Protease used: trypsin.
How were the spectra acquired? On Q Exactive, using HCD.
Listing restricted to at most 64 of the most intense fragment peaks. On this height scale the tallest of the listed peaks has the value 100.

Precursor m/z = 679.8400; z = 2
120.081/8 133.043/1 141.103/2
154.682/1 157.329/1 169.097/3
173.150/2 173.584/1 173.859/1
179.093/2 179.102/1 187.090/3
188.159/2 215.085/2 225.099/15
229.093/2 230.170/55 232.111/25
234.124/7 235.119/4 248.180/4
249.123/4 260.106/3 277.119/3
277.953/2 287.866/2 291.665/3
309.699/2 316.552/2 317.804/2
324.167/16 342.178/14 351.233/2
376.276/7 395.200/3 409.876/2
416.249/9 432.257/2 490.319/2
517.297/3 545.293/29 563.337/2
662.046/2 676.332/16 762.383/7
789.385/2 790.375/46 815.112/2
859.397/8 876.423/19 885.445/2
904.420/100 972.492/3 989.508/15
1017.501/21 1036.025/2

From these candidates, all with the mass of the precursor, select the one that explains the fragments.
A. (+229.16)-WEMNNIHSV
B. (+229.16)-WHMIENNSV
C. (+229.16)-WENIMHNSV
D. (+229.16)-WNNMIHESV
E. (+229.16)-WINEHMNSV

(+229.16)-WEMNNIHSV, listed as A. The b and y ions that match come to 7 for A, 1 for B, 2 for C, 1 for D and 1 for E.

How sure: 0.98
What each peak is:
904.420: b(5)
230.170: intact tag
790.375: b(4)
545.293: b(2)
1017.501: b(6)
876.423: a(5)
676.332: b(3)
324.167: y(3)-H2O
225.099: internal HS
989.508: a(6)
342.178: y(3)
416.249: b(1)
762.383: a(4)
517.297: a(2)
229.093: internal NN